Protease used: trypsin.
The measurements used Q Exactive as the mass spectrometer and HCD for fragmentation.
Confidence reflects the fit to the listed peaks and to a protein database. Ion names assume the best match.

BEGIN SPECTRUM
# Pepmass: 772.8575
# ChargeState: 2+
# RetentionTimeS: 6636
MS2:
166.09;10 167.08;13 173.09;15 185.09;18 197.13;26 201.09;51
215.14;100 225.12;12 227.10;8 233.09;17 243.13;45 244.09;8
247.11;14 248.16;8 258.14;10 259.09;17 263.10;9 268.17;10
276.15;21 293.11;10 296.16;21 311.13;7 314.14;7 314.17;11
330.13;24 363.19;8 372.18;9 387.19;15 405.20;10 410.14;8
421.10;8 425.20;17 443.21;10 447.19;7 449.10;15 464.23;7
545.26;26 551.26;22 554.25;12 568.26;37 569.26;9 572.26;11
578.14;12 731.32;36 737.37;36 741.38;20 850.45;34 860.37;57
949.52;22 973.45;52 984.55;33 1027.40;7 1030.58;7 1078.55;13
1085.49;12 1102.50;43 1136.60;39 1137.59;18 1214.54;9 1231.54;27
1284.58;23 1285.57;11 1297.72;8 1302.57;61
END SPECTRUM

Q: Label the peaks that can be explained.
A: 276.15 -> y2; 405.20 -> y3; 568.26 -> y4; 731.32 -> y5; 860.37 -> y6; 973.45 -> y7; 1102.50 -> y8; 1231.54 -> y9; 1302.57 -> y10; 243.13 -> b2; 314.17 -> b3; 443.21 -> b4; 572.26 -> b5; 258.14 -> y2-H2O; 387.19 -> y3-H2O; 225.12 -> b2-H2O; 296.16 -> b3-H2O; 425.20 -> b4-H2O; 554.25 -> b5-H2O; 215.14 -> a2; 173.09 -> internal AE-CO; 201.09 -> internal AE; 259.09 -> internal EE; 293.11 -> internal EY; 330.13 -> internal AEE; 372.18 -> internal EEI; 569.26 -> internal IEYY

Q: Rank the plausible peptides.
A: ELAEEIEYYEEK
Confidence in the match: 0.99

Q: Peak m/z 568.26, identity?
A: Peak at m/z 568.26, assigned y4: the last 4 residues (YEEK), charge 1+.

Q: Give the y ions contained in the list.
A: y2, y3, y4, y5, y6, y7, y8, y9 and y10.

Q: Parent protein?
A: Chromosome partition protein Smc (smc, O66878), residues 749 to 760.

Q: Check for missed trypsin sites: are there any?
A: Zero missed sites.